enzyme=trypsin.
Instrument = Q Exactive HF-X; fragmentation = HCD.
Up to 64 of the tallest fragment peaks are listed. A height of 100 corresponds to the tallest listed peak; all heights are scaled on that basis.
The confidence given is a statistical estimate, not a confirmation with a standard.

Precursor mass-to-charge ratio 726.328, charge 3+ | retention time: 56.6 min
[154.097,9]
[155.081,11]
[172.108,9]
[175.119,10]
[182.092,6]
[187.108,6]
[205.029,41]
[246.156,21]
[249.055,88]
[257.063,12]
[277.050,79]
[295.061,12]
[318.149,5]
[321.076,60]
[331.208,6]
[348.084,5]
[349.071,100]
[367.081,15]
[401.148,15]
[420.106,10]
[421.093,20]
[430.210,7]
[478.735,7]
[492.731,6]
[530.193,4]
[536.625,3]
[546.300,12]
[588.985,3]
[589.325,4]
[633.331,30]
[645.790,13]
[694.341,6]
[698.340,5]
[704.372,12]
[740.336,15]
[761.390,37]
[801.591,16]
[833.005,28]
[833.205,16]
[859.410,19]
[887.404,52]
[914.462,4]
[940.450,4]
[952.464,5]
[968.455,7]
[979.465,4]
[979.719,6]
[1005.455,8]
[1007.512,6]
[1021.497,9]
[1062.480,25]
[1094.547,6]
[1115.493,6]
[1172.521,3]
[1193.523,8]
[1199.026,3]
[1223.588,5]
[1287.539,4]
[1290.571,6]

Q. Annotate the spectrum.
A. y1 175.119, y3 331.208, int PMGD 401.148, b8 2+ 492.731, int PMGDE 530.193, y5 546.300, y6 633.331, y13 2+ 645.790, y7 704.372, b6 740.336, y8 761.390, a7 859.410, b7 887.404, y10 1005.455, y11 1062.480, b9 1115.493, b10 1172.521, y12 1193.523, b11 1287.539, y13 1290.571

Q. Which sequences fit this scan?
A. YDRGTFFPMGDEGASSQVGR
Conf.: 99%

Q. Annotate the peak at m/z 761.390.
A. The ion at m/z 761.390 is y8, corresponding to the last 8 residues (GASSQVGR), charge 1+.

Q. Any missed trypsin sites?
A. Cleavage did not occur after R3; the total is 1.